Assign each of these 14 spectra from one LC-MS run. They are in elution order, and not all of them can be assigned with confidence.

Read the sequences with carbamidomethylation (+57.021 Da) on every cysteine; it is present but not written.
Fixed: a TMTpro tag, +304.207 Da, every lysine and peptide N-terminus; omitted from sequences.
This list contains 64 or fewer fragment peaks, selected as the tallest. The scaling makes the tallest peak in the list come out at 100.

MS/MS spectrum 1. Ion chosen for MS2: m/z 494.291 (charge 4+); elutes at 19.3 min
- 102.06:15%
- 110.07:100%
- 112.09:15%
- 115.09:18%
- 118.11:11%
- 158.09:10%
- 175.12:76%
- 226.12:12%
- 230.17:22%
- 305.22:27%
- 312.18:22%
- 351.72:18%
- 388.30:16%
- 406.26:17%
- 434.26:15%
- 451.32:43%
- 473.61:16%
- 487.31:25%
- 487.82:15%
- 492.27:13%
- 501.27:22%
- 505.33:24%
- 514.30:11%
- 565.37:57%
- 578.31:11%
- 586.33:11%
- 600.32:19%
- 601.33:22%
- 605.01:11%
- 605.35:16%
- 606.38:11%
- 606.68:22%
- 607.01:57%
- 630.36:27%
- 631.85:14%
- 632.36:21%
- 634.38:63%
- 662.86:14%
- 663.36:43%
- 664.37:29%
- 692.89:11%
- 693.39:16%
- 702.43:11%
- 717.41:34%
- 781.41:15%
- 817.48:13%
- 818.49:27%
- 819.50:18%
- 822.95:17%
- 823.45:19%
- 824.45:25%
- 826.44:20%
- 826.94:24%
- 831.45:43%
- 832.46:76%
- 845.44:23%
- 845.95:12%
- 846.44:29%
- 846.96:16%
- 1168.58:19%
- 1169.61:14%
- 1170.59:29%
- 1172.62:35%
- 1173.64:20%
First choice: EGRPQEPTPAKR (90%)
Modifications: only the fixed ones
Backbone bonds with an ion: 4 of 11
Residues whose order the peaks leave open: G2-E6, P7-T8, P9-K11
Ion assignments: 175.12 y(1) +R; 487.31 y(6)²⁺; 514.30 y(11)³⁺; 434.26 b(1) +E; 501.27 b(6)²⁺; 600.32 b(8)²⁺ +PT; 158.09 y(1)-NH3; 630.36 b(3)-NH3; 492.27 b(6)-H2O²⁺; 406.26 a(1); 102.06 Imm-E; 112.09 Imm-R-NH3; 305.22 cleaved tag

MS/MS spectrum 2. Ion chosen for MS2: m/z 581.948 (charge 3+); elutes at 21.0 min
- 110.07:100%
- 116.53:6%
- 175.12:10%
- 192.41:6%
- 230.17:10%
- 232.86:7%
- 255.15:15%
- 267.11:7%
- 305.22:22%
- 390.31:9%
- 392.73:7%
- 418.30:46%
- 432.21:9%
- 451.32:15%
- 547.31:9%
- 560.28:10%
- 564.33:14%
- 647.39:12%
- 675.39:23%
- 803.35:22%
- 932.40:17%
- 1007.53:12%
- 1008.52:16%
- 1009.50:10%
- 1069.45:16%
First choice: LPCHENQECPR (99%)
Modifications: only the fixed ones
Backbone bonds with an ion: 6 of 10
Residues whose order the peaks leave open: P2-C3, N6-E8, C9-P10
Ion assignments: 175.12 y(1) +R; 432.21 y(3) +CP; 803.35 y(6) +NQE; 932.40 y(7) +E; 1069.45 y(8) +H; 418.30 b(1) +L; 675.39 b(3) +PC; 255.15 y(2)-NH3; 390.31 a(1); 647.39 a(3); 267.11 int HE; 110.07 Imm-H; 305.22 cleaved tag

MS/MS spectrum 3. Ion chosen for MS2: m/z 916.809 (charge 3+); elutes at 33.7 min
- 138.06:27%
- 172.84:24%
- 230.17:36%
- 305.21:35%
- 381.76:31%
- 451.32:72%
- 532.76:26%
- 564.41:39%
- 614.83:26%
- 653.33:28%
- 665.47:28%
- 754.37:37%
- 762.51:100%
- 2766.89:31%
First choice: STCTVGSAVCVSGQGACPTIK (90%)
Modifications: only the fixed ones
Backbone bonds with an ion: 6 of 20
Residues whose order the peaks leave open: S1-C3, V5-C17
Ion assignments: 451.32 y(1) +K; 564.41 y(2) +I; 665.47 y(3) +T; 762.51 y(4) +P; 381.76 y(4)²⁺; 653.33 b(3) +STC; 754.37 b(4) +T; 305.21 cleaved tag

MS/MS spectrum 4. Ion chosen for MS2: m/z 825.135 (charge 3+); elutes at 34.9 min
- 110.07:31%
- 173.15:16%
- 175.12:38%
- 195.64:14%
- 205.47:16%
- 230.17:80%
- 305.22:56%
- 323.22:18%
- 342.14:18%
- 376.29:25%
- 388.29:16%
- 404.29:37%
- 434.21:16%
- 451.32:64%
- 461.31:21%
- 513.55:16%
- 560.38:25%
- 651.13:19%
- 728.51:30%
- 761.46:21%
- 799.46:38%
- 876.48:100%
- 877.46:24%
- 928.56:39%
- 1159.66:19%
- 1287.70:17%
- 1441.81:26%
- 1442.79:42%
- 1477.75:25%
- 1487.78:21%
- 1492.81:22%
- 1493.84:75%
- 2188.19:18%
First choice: VGVSGGDPEDMEIKK (90%)
Modifications: only the fixed ones
Backbone bonds with an ion: 6 of 14
Residues whose order the peaks leave open: S4-G6, P8-K14
Ion assignments: 451.32 y(1) +K; 799.46 y(8)²⁺; 404.29 b(1) +V; 461.31 b(2) +G; 560.38 b(3) +V; 761.46 b(6) +SGG; 876.48 b(7) +D; 376.29 a(1); 305.22 cleaved tag

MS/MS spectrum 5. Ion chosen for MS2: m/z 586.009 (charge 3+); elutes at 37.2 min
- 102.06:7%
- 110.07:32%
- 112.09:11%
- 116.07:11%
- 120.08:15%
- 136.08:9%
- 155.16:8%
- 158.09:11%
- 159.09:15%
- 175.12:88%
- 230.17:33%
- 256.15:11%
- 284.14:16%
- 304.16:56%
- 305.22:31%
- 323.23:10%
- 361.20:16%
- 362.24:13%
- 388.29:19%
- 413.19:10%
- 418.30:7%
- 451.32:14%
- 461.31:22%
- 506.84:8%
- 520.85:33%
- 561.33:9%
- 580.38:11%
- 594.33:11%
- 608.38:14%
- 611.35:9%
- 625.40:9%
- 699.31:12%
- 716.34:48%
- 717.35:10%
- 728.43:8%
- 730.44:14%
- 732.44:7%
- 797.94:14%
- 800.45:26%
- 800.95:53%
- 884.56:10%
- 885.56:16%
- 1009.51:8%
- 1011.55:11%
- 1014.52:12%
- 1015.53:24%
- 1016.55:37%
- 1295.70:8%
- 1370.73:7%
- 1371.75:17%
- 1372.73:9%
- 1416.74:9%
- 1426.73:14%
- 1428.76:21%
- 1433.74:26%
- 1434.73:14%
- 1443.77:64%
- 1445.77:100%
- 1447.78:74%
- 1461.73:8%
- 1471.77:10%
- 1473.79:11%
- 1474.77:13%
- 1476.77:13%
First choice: GVFKPWEER (99%)
Modifications: only the fixed ones
Backbone bonds with an ion: 6 of 8
Residues whose order the peaks leave open: P5-E7
Ion assignments: 175.12 y(1) +R; 304.16 y(2) +E; 716.34 y(5) +PWE; 1295.70 y(7) +FK; 362.24 b(1) +G; 461.31 b(2) +V; 608.38 b(3) +F; 520.85 b(4)²⁺ +K; 158.09 y(1)-NH3; 699.31 y(5)-NH3; 580.38 a(3); 413.19 int PWE; 102.06 Imm-E; 112.09 Imm-R-NH3; 120.08 Imm-F; 159.09 Imm-W; 305.22 cleaved tag

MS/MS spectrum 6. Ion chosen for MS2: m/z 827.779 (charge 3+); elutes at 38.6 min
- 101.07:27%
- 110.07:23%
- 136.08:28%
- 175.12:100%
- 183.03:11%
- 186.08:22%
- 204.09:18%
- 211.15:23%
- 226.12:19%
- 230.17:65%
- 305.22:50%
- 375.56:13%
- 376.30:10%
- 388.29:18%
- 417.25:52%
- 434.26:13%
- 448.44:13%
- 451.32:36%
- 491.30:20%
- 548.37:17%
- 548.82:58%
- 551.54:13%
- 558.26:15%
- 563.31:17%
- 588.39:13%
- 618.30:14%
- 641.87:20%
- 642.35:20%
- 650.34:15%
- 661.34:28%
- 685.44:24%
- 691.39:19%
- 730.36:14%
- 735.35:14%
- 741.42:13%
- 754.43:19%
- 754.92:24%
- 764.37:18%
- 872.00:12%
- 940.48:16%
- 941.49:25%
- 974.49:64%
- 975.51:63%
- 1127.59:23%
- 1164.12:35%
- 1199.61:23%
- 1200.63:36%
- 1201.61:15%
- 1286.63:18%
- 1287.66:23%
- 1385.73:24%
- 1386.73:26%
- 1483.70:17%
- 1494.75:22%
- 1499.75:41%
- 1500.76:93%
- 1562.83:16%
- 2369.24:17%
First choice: EKDDVSPQPLMTDLER (99%)
Modifications: only the fixed ones
Backbone bonds with an ion: 10 of 15
Residues whose order the peaks leave open: K2-D3, P7-Q8, P9-L10, M11-T12, L14-E15
Ion assignments: 175.12 y(1) +R; 417.25 y(3) +LE; 764.37 y(6) +MTD; 974.49 y(8) +PL; 1199.61 y(10) +PQ; 1286.63 y(11) +S; 1385.73 y(12) +V; 1500.76 y(13) +D; 434.26 b(1) +E; 491.30 b(3)²⁺ +KD; 548.82 b(4)²⁺ +D; 641.87 b(6)²⁺ +VS; 754.43 b(8)²⁺ +PQ; 975.51 b(12)²⁺; 1483.70 y(13)-NH3; 558.26 int PLMTD; 101.07 Imm-Q; 305.22 cleaved tag; 754.92 b(8)²⁺+i; 1386.73 y(12)+i

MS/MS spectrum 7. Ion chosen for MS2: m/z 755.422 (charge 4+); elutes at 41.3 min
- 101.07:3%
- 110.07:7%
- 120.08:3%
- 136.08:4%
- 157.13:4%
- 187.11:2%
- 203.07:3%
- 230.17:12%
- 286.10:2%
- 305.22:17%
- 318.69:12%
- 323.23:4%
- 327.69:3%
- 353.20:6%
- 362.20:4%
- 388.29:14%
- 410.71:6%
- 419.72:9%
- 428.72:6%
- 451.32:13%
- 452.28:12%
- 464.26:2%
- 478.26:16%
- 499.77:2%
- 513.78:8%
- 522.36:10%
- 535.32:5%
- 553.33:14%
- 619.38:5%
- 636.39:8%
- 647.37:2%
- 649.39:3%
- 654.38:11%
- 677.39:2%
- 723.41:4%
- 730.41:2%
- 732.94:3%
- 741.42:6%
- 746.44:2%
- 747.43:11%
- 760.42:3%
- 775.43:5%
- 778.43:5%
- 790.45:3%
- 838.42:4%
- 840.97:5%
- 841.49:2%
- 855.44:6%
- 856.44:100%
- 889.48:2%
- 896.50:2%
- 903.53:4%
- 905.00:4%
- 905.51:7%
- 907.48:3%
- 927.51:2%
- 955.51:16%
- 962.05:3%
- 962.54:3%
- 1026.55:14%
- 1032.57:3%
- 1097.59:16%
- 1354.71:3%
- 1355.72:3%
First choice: AYAVVGGPPGGPPVRELAAVPPELTGSR (60%)
Ion assignments: 856.44 y(8); 428.72 y(8)²⁺; 955.51 y(9) +V; 478.26 y(9)²⁺; 1026.55 y(10) +A; 513.78 y(10)²⁺; 1097.59 y(11) +A; 1032.57 b(19)²⁺; 419.72 y(8)-H2O²⁺; 136.08 Imm-Y

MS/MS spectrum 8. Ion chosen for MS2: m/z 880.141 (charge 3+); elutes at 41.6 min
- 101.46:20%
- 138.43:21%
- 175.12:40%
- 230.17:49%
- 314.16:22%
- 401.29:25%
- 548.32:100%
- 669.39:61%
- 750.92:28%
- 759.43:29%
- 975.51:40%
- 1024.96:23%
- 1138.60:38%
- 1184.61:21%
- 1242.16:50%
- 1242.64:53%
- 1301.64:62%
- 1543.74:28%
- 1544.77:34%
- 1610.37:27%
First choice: EKNDIEYYSETQELLR (90%)
Modifications: only the fixed ones
Backbone bonds with an ion: 7 of 15
Residues whose order the peaks leave open: E1-D4, I5-E6, S9-E10, T11-E13
Ion assignments: 175.12 y(1) +R; 401.29 y(3) +LL; 759.43 y(6) +TQE; 975.51 y(8) +SE; 1138.60 y(9) +Y; 1301.64 y(10) +Y; 1543.74 y(12) +IE; 548.32 b(4)²⁺; 669.39 b(6)²⁺ +IE; 750.92 b(7)²⁺ +Y

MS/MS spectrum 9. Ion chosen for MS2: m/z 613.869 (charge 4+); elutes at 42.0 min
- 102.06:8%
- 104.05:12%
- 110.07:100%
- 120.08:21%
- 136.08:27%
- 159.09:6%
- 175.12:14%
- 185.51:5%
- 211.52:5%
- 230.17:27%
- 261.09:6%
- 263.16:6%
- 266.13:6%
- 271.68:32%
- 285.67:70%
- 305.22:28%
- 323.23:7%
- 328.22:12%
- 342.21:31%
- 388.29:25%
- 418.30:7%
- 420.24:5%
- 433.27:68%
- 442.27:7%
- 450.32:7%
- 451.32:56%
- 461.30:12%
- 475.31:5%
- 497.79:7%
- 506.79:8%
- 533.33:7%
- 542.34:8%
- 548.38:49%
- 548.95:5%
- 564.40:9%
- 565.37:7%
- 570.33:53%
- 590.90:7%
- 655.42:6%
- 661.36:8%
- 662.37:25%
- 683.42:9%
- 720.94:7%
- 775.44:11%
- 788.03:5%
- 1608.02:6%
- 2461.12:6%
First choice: QHLLSEMESLKPK (99%)
Modifications: only the fixed ones
Backbone bonds with an ion: 9 of 12
Residues whose order the peaks leave open: L4-S5, S9-K11
Ion assignments: 451.32 y(1) +K; 548.38 y(2) +P; 590.90 y(5)²⁺ +SLK; 655.42 y(6)²⁺ +E; 720.94 y(7)²⁺ +M; 433.27 b(1) +Q; 570.33 b(2) +H; 285.67 b(2)²⁺; 683.42 b(3) +L; 342.21 b(3)²⁺; 442.27 b(5)²⁺ +LS; 506.79 b(6)²⁺ +E; 497.79 b(6)-H2O²⁺; 542.34 a(2); 261.09 int EM; 102.06 Imm-E; 104.05 Imm-M; 110.07 Imm-H; 305.22 cleaved tag

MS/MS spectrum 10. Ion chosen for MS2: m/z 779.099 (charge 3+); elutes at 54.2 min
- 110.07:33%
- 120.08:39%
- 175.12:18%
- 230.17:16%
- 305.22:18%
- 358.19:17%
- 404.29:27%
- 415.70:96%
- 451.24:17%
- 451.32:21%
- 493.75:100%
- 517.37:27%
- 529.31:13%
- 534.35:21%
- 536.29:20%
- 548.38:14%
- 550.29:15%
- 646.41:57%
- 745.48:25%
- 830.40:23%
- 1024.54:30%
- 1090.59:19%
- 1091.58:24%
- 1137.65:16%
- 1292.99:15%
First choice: SHADDVGLVLSSLQASIYR (90%)
Modifications: only the fixed ones
Backbone bonds with an ion: 7 of 18
Residues whose order the peaks leave open: S1-H2, A3-D4, V6-G7, V9-L10, S11-Y18
Ion assignments: 175.12 y(1) +R; 1024.54 y(9); 529.31 b(2) +SH; 358.19 b(4)²⁺ +AD; 830.40 b(5) +D; 415.70 b(5)²⁺; 493.75 b(7)²⁺ +VG; 550.29 b(8)²⁺ +L; 110.07 Imm-H; 305.22 cleaved tag

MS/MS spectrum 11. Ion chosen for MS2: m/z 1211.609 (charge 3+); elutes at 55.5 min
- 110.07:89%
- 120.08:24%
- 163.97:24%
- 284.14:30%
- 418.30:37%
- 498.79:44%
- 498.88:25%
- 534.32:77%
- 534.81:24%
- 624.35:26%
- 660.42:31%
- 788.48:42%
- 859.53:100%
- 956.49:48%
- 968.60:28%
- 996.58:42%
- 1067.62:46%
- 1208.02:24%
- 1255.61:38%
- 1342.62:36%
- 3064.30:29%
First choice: LLEQAHAPWLWDAWGPDSPSDSSASPSPAPR (90%)
Modifications: only the fixed ones
Backbone bonds with an ion: 10 of 30
Residues whose order the peaks leave open: L2-E3, P8-D17, P19-D21, S22-S25, P26-R31
Ion assignments: 624.35 y(6); 956.49 y(10); 1255.61 y(13) +PSD; 1342.62 y(14) +S; 418.30 b(1) +L; 660.42 b(3) +LE; 788.48 b(4) +Q; 859.53 b(5) +A; 996.58 b(6) +H; 498.79 b(6)²⁺; 1067.62 b(7) +A; 534.32 b(7)²⁺; 284.14 int PW; 110.07 Imm-H

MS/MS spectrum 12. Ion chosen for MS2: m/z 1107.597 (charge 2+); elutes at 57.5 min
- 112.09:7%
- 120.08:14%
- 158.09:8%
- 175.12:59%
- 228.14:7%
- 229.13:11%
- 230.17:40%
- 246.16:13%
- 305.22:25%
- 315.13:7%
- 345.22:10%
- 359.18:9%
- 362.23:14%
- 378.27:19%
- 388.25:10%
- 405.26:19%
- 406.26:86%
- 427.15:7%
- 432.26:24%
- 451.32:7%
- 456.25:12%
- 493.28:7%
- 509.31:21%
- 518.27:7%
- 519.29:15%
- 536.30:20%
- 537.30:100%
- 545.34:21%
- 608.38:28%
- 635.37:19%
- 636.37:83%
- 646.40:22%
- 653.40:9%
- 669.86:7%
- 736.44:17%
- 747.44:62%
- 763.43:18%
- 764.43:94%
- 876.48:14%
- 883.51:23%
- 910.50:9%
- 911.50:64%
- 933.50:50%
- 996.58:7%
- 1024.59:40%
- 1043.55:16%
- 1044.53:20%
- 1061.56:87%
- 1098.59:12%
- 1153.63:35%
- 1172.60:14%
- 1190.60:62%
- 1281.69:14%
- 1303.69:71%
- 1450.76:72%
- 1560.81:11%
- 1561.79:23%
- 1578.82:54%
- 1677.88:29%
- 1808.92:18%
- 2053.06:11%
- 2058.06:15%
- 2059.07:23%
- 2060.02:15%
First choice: TMVQFLEQGETTLSVAR (99%)
Modifications: only the fixed ones
Backbone bonds with an ion: 15 of 16
Residues whose order the peaks leave open: none
Ion assignments: 175.12 y(1) +R; 246.16 y(2) +A; 345.22 y(3) +V; 432.26 y(4) +S; 545.34 y(5) +L; 747.44 y(7) +TT; 876.48 y(8) +E; 933.50 y(9) +G; 1061.56 y(10) +Q; 1190.60 y(11) +E; 1303.69 y(12) +L; 1450.76 y(13) +F; 1578.82 y(14) +Q; 1677.88 y(15) +V; 1808.92 y(16) +M; 406.26 b(1) +T; 537.30 b(2) +M; 636.37 b(3) +V; 764.43 b(4) +Q; 911.50 b(5) +F; 1024.59 b(6) +L; 1153.63 b(7) +E; 1281.69 b(8) +Q; 158.09 y(1)-NH3; 229.13 y(2)-NH3; 1043.55 y(10)-H2O; 1044.53 y(10)-NH3; 1172.60 y(11)-H2O; 1560.81 y(14)-H2O; 1561.79 y(14)-NH3; 519.29 b(2)-H2O; 378.27 a(1); 509.31 a(2); 608.38 a(3); 736.44 a(4); 883.51 a(5); 1098.59 precursor-H2O²⁺; 228.14 int VQ; 315.13 int EQG; 359.18 int MVQ; 112.09 Imm-R-NH3; 120.08 Imm-F; 305.22 cleaved tag

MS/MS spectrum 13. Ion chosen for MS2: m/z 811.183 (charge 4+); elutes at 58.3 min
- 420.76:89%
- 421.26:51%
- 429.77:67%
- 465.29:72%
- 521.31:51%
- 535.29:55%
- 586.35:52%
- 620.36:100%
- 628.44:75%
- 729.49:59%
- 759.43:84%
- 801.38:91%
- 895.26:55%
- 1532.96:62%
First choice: LPLTEAELALIATPPEDSDMASLQQQR (60%)
Ion assignments: 801.38 y(14)²⁺; 628.44 b(3) +LPL; 729.49 b(4) +T

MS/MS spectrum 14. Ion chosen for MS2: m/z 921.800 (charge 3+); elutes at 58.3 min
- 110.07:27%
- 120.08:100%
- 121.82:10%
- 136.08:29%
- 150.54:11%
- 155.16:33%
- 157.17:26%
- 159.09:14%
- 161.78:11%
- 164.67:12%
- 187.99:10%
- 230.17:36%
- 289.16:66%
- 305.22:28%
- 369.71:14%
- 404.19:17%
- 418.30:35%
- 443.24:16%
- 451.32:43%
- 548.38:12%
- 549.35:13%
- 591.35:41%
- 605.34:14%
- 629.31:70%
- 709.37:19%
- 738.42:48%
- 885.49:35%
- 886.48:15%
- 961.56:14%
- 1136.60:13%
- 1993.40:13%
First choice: TGQFFLSSVTYNLAWDPQDNR (90%)
Modifications: only the fixed ones
Backbone bonds with an ion: 6 of 20
Residues whose order the peaks leave open: T1-Q3, L6-D16, P17-Q18, N20-R21
Ion assignments: 289.16 y(2) +NR; 404.19 y(3) +D; 629.31 y(5) +PQ; 591.35 b(3) +TGQ; 738.42 b(4) +F; 885.49 b(5) +F; 120.08 Imm-F; 136.08 Imm-Y; 159.09 Imm-W

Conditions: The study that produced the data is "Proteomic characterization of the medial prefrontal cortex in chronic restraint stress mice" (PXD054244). The specimen is from Mus musculus. Medial prefrontal cortex lysed in SDS buffer with protease inhibitors, reduced with DTT, alkylated with iodoacetamide, acetone precipitated, digested, TMT labelled; LC-MS/MS on Orbitrap Fusion Lumos. Recorded for this sample: material: medial prefrontal cortex. Cleavage enzyme: trypsin. MS instrument: Orbitrap Fusion Lumos.